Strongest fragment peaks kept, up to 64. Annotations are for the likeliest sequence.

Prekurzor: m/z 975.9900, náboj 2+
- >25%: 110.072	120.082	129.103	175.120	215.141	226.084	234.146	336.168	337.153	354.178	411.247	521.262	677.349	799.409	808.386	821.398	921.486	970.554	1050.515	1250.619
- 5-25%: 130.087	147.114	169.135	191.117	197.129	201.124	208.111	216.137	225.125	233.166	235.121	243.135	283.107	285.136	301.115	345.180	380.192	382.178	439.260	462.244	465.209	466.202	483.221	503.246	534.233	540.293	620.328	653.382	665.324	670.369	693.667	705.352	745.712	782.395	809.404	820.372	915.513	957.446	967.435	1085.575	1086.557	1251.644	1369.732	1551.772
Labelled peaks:
677.349: y_7
129.103: y_1-H2O
1250.619: y_12
521.262: y_5
226.084: b_2-H2O
234.146: y_2
1050.515: y_10
921.486: y_9
808.386: y_8
283.107: b_3-H2O
483.221: b_5-H2O
345.180: y_3-H2O
130.087: y_1-NH3
1551.772: y_15
620.328: y_6
216.137: y_2-H2O
147.114: y_1
382.178: b_4-H2O
301.115: b_3
503.246: y_5-H2O
Top candidate: ENGVTSLTVELMGVGTESK
P(correct): 99%
Other possibilities: none in contention
Formula: C81H139N21O32S
Calculated monoisotopic mass: 1949.9616 Da
Cleavages seen: 11 of 18
From protein: Centrosomal protein of 76 kDa (CEP76, Q8TAP6)
Protein's organism: Homo sapiens
Measured neutral mass: 1949.965 Da

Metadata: Derived from Homo sapiens. Peptide fragmentation: HCD.